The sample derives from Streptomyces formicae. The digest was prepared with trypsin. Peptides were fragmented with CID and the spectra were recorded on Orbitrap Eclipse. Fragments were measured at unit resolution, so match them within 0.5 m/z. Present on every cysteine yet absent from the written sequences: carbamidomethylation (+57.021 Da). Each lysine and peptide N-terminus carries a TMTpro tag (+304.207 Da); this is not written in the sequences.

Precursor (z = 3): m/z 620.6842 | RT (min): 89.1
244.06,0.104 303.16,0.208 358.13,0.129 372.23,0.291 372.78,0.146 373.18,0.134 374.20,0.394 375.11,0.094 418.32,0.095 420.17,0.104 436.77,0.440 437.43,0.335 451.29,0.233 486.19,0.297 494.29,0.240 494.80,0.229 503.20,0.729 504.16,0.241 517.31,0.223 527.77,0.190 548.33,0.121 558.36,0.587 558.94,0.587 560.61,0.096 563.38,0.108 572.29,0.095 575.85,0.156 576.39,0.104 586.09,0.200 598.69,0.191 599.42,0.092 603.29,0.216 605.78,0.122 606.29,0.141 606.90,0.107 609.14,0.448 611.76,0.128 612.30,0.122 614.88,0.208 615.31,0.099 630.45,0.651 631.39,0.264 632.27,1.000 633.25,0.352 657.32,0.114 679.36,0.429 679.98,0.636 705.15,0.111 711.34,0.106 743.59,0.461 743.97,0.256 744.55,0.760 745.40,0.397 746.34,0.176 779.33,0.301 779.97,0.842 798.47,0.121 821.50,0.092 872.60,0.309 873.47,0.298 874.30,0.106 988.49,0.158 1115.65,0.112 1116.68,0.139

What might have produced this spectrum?
IVILEDQLEEAQR
Conf.: 0.99
Other contenders: none found

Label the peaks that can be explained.
y2 (303.16), y3 (374.20), y4 (503.20), y5 (632.27), y7 2+ (437.43), y8 (988.49), b1 (418.32), b2 (517.31), b3 (630.45), b4 (743.59), b5 (872.60), b6 2+ (494.29), b7 (1115.65), b7 2+ (558.36), b9 2+ (679.36), b10 2+ (743.97), b11 2+ (779.33), y3 isotope (375.11), y4 isotope (504.16), b3 isotope (631.39), y5 isotope (633.25)